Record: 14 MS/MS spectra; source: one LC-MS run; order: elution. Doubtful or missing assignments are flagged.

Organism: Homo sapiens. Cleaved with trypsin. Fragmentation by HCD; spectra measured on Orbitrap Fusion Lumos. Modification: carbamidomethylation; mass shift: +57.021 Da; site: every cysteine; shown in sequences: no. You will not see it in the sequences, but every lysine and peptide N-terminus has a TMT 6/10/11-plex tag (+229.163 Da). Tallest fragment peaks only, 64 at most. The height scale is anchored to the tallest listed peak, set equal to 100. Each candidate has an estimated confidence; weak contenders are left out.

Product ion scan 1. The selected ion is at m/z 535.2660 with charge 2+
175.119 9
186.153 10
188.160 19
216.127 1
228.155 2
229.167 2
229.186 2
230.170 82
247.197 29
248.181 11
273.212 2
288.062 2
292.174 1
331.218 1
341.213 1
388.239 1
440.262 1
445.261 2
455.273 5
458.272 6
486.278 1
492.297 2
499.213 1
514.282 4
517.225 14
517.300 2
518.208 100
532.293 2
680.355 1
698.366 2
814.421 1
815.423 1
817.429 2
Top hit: TGGS(ph)PSVR
How sure: 80%
Other possibilities: TGGSPS(ph)VR (prob. 10%)
Precursor neutral mass: 1068.517 Da
Peak identities for the leading candidate: 230.170 is intact tag, 175.119 is y1, 458.272 is y4, 514.282 is b4-H3PO4, 445.261 is b3, 698.366 is b6-H3PO4, 331.218 is b1, 440.262 is y4-H2O, 486.278 is prec-H3PO4++, 388.239 is b2

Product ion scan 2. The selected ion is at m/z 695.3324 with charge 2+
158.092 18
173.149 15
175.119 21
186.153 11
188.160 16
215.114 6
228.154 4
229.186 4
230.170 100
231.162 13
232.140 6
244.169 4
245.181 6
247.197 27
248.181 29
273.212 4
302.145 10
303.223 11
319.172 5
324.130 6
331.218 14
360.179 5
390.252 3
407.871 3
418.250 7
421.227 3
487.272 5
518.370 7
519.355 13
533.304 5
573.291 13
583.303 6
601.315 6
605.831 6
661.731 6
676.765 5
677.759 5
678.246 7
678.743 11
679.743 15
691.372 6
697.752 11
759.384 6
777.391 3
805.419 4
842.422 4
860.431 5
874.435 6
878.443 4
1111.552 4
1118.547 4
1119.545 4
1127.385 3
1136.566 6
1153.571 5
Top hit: TSS(ph)NASTISGR
How sure: 98%
Calculated monoisotopic mass: 1388.6500 Da; Precursor mass error: +0.2 ppm; Precursor neutral mass: 1388.650 Da
Peak identities: 230.170 is intact tag, 175.119 is y1, 158.092 is y1-NH3, 331.218 is b1, 303.223 is a1, 302.145 is y3-NH3, 418.250 is b2, 691.372 is y7, 215.114 is y2-NH3, 759.384 is b6-H3PO4, 601.315 is b4-H3PO4, 232.140 is y2, 874.435 is y9-H3PO4, 319.172 is y3, 533.304 is y5, 487.272 is b3-H3PO4, 860.431 is b7-H3PO4, 805.419 is y8, 390.252 is a2

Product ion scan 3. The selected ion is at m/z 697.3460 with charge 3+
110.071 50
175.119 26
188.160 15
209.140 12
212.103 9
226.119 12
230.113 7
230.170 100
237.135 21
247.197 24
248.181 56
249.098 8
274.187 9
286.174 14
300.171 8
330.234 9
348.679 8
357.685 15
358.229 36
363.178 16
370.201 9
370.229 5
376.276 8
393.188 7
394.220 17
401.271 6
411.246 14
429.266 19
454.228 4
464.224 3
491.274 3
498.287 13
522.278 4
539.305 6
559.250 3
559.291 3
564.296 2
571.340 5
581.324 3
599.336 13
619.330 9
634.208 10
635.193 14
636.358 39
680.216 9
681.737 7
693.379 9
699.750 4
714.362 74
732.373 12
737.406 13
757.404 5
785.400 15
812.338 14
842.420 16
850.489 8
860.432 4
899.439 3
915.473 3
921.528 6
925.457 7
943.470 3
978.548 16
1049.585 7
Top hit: QAS(ph)TDAGTAGALTPQHVR
How sure: 90%
Other possibilities: QAST(ph)DAGTAGALTPQHVR (prob. 10%)
Calculated monoisotopic mass: 2089.0156 Da; Precursor mass error: +0.3 ppm; Precursor neutral mass: 2089.016 Da
Peak identities for the leading candidate: 230.170 is intact tag, 714.362 is b5-H3PO4, 110.071 is H immonium, 636.358 is y5, 358.229 is b1, 175.119 is y1, 237.135 is internal HV, 429.266 is b2, 394.220 is y3-NH3, 363.178 is internal PQH, 842.420 is b7-H3PO4, 978.548 is y9, 785.400 is b6-H3PO4, 411.246 is y3, 286.174 is internal ALT, 812.338 is b5, 498.287 is b3-H3PO4, 599.336 is b4-H3PO4, 737.406 is y6, 209.140 is internal HV-CO, 226.119 is internal PQ, 330.234 is a1, 212.103 is internal AGT-H2O, 619.330 is y5-NH3, 274.187 is y2, 850.489 is y7, 1049.585 is y10, 230.113 is internal AGT, 401.271 is a2, 539.305 is y4, 921.528 is y8, 522.278 is y4-NH3, 943.470 is b8-H3PO4, 464.224 is internal TPQH

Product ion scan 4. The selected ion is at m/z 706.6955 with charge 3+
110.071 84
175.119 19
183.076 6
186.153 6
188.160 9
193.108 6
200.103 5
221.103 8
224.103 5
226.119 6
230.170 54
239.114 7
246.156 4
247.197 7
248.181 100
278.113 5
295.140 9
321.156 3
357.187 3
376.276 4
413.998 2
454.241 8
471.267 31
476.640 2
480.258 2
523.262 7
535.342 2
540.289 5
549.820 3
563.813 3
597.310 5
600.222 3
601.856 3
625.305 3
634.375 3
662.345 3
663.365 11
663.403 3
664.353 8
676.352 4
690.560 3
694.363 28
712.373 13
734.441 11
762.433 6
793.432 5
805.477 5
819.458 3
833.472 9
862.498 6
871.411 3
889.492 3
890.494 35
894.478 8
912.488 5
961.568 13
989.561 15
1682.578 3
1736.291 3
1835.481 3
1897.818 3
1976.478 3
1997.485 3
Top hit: AQFSVAGVHTVPGS(ph)PQAR
How sure: 98%
Calculated monoisotopic mass: 2117.0622 Da; Precursor mass error: +1.2 ppm; Precursor neutral mass: 2117.065 Da
Peak identities: 110.071 is H immonium, 230.170 is intact tag, 890.494 is b7, 471.267 is y4, 694.363 is y7-H3PO4, 175.119 is y1, 989.561 is b8, 961.568 is a8, 734.441 is a5, 663.365 is b4, 833.472 is b6, 221.103 is internal HT-H2O, 454.241 is y4-NH3, 894.478 is y9-H3PO4, 239.114 is internal HT, 226.119 is internal PQ, 762.433 is b5, 862.498 is a7, 540.289 is y5-H3PO4, 200.103 is internal QA, 805.477 is a6, 597.310 is y6-H3PO4, 793.432 is y8-H3PO4, 246.156 is y2, 563.813 is b9++, 357.187 is y3-NH3

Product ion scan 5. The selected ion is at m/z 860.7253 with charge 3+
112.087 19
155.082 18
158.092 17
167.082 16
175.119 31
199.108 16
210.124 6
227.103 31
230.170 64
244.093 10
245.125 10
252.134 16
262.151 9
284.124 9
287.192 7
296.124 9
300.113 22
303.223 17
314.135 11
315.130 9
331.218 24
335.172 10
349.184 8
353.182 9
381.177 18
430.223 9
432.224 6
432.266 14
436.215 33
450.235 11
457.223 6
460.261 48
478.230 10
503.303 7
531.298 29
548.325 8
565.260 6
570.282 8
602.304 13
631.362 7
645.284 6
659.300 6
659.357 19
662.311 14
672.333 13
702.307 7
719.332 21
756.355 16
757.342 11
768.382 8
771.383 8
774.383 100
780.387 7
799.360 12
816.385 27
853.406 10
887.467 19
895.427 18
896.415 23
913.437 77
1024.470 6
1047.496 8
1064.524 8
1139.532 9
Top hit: TEAQDLCRAS(ph)PEPPGPESSSR
How sure: 99%
Calculated monoisotopic mass: 2579.1526 Da; Precursor mass error: +0.6 ppm; Precursor neutral mass: 2579.154 Da
Peak identities: 774.383 is b5, 913.437 is y9, 230.170 is intact tag, 460.261 is b2, 436.215 is y4, 227.103 is internal PE, 175.119 is y1, 531.298 is b3, 816.385 is y8, 331.218 is b1, 896.415 is y9-NH3, 719.332 is y7, 659.357 is b4, 887.467 is b6, 112.087 is R-NH3 immonium, 381.177 is internal EPPG, 895.427 is y9-H2O, 155.082 is internal PG, 303.223 is a1, 158.092 is y1-NH3, 199.108 is internal PE-CO, 252.134 is internal PPG, 432.266 is a2, 662.311 is y6, 672.333 is b10-H3PO4++, 602.304 is b8++, 799.360 is y8-NH3, 314.135 is internal PES, 478.230 is internal PEPPG, 245.125 is y2-NH3, 244.093 is internal QD, 262.151 is y2, 284.124 is internal GPE, 1139.532 is y11, 315.130 is internal AQD, 296.124 is internal PES-H2O, 430.223 is internal LCR, 349.184 is y3, 1047.496 is b7, 503.303 is a3, 631.362 is a4, 702.307 is y7-NH3, 457.223 is y9++, 645.284 is y6-NH3, 1024.470 is y10-H2O, 565.260 is y5

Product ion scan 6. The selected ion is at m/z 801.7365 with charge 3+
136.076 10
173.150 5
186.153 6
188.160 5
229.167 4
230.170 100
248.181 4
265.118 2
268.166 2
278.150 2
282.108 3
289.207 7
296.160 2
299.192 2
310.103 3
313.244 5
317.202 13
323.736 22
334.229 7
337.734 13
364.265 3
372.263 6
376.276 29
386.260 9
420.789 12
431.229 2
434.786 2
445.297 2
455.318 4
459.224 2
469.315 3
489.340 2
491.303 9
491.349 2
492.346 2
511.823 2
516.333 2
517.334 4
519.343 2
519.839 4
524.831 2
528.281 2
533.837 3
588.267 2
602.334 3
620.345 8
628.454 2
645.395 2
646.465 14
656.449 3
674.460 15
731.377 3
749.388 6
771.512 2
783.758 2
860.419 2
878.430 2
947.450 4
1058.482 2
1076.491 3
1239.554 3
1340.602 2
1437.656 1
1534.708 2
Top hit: SKPPPTYES(ph)EEEDK
How sure: 98%
Calculated monoisotopic mass: 2402.1863 Da; Precursor mass error: +0.6 ppm; Precursor neutral mass: 2402.188 Da
Peak identities: 230.170 is intact tag, 376.276 is y1, 674.460 is b2, 646.465 is a2, 337.734 is b2++, 317.202 is b1, 136.076 is Y immonium, 386.260 is b3++, 491.303 is y2, 620.345 is y3, 289.207 is a1, 749.388 is y4, 947.450 is y6-H3PO4, 455.318 is internal KP, 731.377 is y4-H2O, 1076.491 is y7-H3PO4, 656.449 is b2-H2O, 533.837 is b6++, 602.334 is y3-H2O, 1239.554 is y8-H3PO4, 296.160 is internal PPT, 524.831 is b6-H2O++, 588.267 is internal PPTYE, 771.512 is b3, 1340.602 is y9-H3PO4, 459.224 is internal PPTY, 265.118 is internal TY, 434.786 is b4++, 878.430 is y5, 860.419 is y5-H2O, 278.150 is internal PPT-H2O, 1534.708 is y11-H3PO4, 1437.656 is y10-H3PO4

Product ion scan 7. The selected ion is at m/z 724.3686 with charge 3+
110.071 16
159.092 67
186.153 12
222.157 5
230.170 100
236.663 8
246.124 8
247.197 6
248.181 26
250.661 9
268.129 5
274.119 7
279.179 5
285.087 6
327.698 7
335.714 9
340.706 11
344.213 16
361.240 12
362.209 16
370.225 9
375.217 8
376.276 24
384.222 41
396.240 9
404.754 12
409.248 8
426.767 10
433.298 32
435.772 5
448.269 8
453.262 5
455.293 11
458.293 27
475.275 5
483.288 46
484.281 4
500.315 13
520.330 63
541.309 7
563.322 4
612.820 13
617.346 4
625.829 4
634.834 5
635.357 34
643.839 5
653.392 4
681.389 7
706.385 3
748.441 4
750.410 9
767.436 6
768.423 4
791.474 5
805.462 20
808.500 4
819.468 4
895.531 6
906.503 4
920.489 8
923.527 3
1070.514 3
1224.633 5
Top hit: NRPTS(ph)ISWDGLDSGK
How sure: 60%
Other possibilities: NRPT(ph)SISWDGLDSGK (prob. 30%); NRPTSIS(ph)WDGLDSGK (prob. 10%)
Precursor neutral mass: 2170.084 Da
Peak identities for the leading candidate: 230.170 is intact tag, 159.092 is W immonium, 520.330 is y3, 483.288 is b2-NH3, 384.222 is b5-H3PO4++, 635.357 is y4, 433.298 is y2, 376.276 is y1, 805.462 is y6, 344.213 is b1, 500.315 is b2, 340.706 is b4-H2O++, 250.661 is b2++, 246.124 is internal SW-CO, 920.489 is y7, 274.119 is internal SW, 681.389 is b4-NH3, 767.436 is b5-H3PO4, 634.834 is b9-H3PO4++, 484.281 is b7-H3PO4++, 748.441 is y5, 617.346 is y4-H2O

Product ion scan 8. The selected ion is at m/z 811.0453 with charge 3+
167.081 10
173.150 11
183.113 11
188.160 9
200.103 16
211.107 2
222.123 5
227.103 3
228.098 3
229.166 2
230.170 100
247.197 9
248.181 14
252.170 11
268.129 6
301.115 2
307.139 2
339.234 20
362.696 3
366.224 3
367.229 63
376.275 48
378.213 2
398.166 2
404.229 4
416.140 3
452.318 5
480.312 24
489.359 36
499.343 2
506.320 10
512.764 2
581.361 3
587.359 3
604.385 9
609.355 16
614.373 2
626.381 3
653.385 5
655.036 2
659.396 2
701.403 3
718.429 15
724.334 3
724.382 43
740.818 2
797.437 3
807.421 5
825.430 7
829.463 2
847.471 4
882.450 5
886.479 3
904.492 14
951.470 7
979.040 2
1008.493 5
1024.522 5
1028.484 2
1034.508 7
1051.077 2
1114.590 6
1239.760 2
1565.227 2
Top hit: HIEDTGS(ph)T(ph)PSIGENDLK
How sure: 60%
Other possibilities: HIEDTGST(ph)PS(ph)IGENDLK (prob. 20%); HIEDTGS(ph)TPS(ph)IGENDLK (prob. 15%)
Precursor neutral mass: 2430.114 Da
Peak identities for the leading candidate: 230.170 is intact tag, 367.229 is b1, 376.275 is y1, 724.382 is b4, 489.359 is y2, 480.312 is b2, 339.234 is a1, 609.355 is b3, 718.429 is y4, 904.492 is y6, 604.385 is y3, 951.470 is b7-H3PO4, 825.430 is b5, 452.318 is a2, 807.421 is b5-H2O, 882.450 is b6, 847.471 is y5, 362.696 is b4++, 886.479 is y6-H2O, 797.437 is a5, 581.361 is a3, 701.403 is y4-NH3, 416.140 is internal GEND, 587.359 is y3-NH3, 301.115 is internal GEN, 829.463 is y5-H2O

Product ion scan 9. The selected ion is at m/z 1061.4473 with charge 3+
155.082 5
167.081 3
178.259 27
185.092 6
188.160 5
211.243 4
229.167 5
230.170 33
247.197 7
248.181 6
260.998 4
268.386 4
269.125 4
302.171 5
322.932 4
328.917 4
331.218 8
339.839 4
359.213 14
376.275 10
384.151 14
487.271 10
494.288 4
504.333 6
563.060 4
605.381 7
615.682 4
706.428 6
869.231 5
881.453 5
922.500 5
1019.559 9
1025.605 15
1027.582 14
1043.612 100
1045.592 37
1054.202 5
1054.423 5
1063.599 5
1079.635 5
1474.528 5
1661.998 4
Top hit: EQLS(ph)ETEGS(ph)GEDEPGNDPSETTQK
How sure: 40%
Other possibilities: EQLS(ph)ET(ph)EGSGEDEPGNDPSETTQK (prob. 30%); EQLSET(ph)EGS(ph)GEDEPGNDPSETTQK (prob. 15%)
Precursor neutral mass: 3181.320 Da
Peak identities for the leading candidate: 230.170 is intact tag, 359.213 is b1, 376.275 is y1, 487.271 is b2, 1019.559 is y7, 331.218 is a1, 605.381 is y3, 504.333 is y2, 706.428 is y4, 922.500 is y6

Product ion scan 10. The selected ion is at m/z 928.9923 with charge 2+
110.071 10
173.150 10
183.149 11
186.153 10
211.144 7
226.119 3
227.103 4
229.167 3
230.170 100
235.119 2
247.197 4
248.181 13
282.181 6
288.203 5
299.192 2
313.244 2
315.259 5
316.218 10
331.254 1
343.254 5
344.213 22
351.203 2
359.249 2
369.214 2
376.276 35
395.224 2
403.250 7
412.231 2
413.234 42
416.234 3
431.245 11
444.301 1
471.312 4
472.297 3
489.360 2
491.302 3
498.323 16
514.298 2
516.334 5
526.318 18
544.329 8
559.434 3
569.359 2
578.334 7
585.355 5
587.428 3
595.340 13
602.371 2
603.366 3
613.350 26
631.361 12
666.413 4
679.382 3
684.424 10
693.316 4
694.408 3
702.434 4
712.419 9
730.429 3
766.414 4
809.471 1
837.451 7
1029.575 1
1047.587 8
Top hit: NSIS(ph)VPIASTSDK
How sure: 90%
Other possibilities: NS(ph)ISVPIASTSDK (prob. 10%)
Calculated monoisotopic mass: 1855.9698 Da; Precursor mass error: +0.1 ppm; Precursor neutral mass: 1855.970 Da
Peak identities for the leading candidate: 230.170 is intact tag, 413.234 is b2-H2O, 376.276 is y1, 613.350 is b4-H3PO4, 344.213 is b1, 526.318 is b3-H2O, 431.245 is b2, 183.149 is internal PI-CO, 316.218 is a1, 712.419 is b5-H3PO4, 1047.587 is y8, 544.329 is b3, 211.144 is internal PI, 837.451 is y6, 403.250 is a2, 578.334 is y3, 282.181 is internal PIA, 516.334 is a3, 693.316 is b4-H2O, 766.414 is y5, 491.302 is y2, 679.382 is y4, 359.249 is y1-NH3, 369.214 is internal PIAS, 809.471 is b6-H3PO4, 1029.575 is y8-H2O

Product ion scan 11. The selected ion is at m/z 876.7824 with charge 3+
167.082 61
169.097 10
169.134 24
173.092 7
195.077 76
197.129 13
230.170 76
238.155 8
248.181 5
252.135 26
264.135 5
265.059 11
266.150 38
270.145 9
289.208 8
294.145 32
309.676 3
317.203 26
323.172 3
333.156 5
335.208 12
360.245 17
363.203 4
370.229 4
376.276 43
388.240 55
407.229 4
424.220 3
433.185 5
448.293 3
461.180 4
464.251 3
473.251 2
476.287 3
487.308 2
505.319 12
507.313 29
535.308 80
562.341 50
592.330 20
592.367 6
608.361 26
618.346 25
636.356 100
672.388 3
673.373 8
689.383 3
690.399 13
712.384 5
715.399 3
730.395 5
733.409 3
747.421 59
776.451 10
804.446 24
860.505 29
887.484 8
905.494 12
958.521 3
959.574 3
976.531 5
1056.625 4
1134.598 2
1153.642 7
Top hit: SAFTPATATGSS(ph)PSPVLGQGEK
How sure: 50%
Other possibilities: SAFTPATATGSSPS(ph)PVLGQGEK (prob. 35%); SAFTPATATGS(ph)SPSPVLGQGEK (prob. 10%)
Precursor neutral mass: 2627.325 Da
Peak identities for the leading candidate: 636.356 is b4, 535.308 is b3, 230.170 is intact tag, 747.421 is y5, 388.240 is b2, 562.341 is y3, 376.276 is y1, 860.505 is y6, 507.313 is a3, 317.203 is b1, 252.135 is internal TPA-H2O, 608.361 is a4, 618.346 is b4-H2O, 169.134 is internal PV-CO, 804.446 is b6, 360.245 is a2, 197.129 is internal PV, 690.399 is y4, 505.319 is y2, 905.494 is b7, 265.059 is internal S(ph)P, 169.097 is internal PA, 776.451 is a6, 270.145 is internal TPA, 289.208 is a1, 673.373 is y4-NH3, 887.484 is b7-H2O, 173.092 is internal AT, 976.531 is b8, 730.395 is y5-NH3, 370.229 is b2-H2O, 1056.625 is y8, 715.399 is b5-H2O, 959.574 is y7, 672.388 is y4-H2O, 958.521 is b8-H2O, 733.409 is b5, 487.308 is y2-H2O, 1134.598 is b10

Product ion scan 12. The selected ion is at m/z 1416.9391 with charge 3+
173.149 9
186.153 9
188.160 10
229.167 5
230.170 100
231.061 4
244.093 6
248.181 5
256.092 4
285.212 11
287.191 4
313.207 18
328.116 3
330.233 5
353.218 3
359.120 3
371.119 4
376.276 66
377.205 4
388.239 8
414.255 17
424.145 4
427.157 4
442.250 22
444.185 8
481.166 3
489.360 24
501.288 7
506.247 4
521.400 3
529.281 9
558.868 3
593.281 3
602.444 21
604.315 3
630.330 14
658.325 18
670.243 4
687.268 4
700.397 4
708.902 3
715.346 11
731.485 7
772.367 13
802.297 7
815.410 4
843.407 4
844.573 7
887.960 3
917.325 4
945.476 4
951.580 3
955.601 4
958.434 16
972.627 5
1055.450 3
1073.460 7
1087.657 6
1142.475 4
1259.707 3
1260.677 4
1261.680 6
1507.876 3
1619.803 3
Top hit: MESEGGADDS(ph)AEEGDLLDDDDNEDRGDDQLELIK
How sure: 30%
Other possibilities: MES(ph)EGGADDSAEEGDLLDDDDNEDRGDDQLELIK (prob. 30%)
Precursor neutral mass: 4247.795 Da
Peak identities for the leading candidate: 230.170 is intact tag, 376.276 is y1, 489.360 is y2, 602.444 is y3, 444.185 is internal DRGD, 844.573 is y5, 731.485 is y4, 244.093 is internal EGG, 1087.657 is y7, 972.627 is y6, 955.601 is y6-NH3, 359.120 is internal DNE, 1259.707 is y9

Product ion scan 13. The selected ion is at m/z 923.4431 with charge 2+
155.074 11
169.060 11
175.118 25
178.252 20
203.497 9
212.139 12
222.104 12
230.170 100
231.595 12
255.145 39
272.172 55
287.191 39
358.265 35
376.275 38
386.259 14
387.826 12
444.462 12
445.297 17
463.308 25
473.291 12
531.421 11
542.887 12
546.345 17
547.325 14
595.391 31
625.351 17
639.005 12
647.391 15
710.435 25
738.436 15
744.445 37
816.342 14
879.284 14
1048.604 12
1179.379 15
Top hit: GVSM(ox)S(ph)LPSS(ph)PLLPR
How sure: 35%
Other possibilities: GVSM(ox)SLPS(ph)S(ph)PLLPR (prob. 30%); GVSM(ox)S(ph)LPS(ph)SPLLPR (prob. 10%); GVS(ph)M(ox)SLPSS(ph)PLLPR (prob. 5%)
Precursor neutral mass: 1844.872 Da
Peak identities for the leading candidate: 230.170 is intact tag, 272.172 is y2, 287.191 is b1, 255.145 is y2-NH3, 358.265 is a2, 595.391 is y5, 175.118 is y1, 445.297 is a3, 386.259 is b2, 473.291 is b3

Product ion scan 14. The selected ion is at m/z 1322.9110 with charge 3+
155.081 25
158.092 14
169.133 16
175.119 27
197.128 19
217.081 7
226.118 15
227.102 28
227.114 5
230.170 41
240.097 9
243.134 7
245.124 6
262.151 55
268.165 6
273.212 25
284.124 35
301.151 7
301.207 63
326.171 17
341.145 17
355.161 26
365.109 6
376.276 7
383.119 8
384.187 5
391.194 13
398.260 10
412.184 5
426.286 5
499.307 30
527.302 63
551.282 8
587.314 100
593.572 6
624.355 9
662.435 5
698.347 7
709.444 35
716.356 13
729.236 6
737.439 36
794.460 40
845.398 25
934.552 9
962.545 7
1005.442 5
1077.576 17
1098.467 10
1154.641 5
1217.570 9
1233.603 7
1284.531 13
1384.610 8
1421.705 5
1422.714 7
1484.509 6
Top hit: APEPLGPADQSELGPEQLEAEVGES(ph)S(ph)DEEPVESR
How sure: 70%
Other possibilities: APEPLGPADQS(ph)ELGPEQLEAEVGESS(ph)DEEPVESR (prob. 10%); APEPLGPADQS(ph)ELGPEQLEAEVGES(ph)SDEEPVESR (prob. 10%)
Precursor neutral mass: 3965.711 Da
Peak identities for the leading candidate: 587.314 is y5, 527.302 is b3, 301.207 is b1, 262.151 is y2, 230.170 is intact tag, 794.460 is b6, 737.439 is b5, 284.124 is internal PAD, 709.444 is a5, 499.307 is a3, 227.102 is internal PE, 175.119 is y1, 355.161 is internal PEQ, 845.398 is y7, 273.212 is a1, 155.081 is internal GP, 197.128 is internal PV, 341.145 is internal GPAD, 1077.576 is b9, 326.171 is internal EPV, 169.133 is internal PV-CO, 226.118 is internal GPA, 158.092 is y1-NH3, 716.356 is y6, 391.194 is y3, 398.260 is b2, 934.552 is a8, 624.355 is b4, 551.282 is internal PLGPAD, 1422.714 is b12 13C, 217.081 is internal SE, 962.545 is b8, 698.347 is y6-H2O, 243.134 is internal EL, 268.165 is internal PLG, 245.124 is y2-NH3, 412.184 is internal PADQ, 1421.705 is b12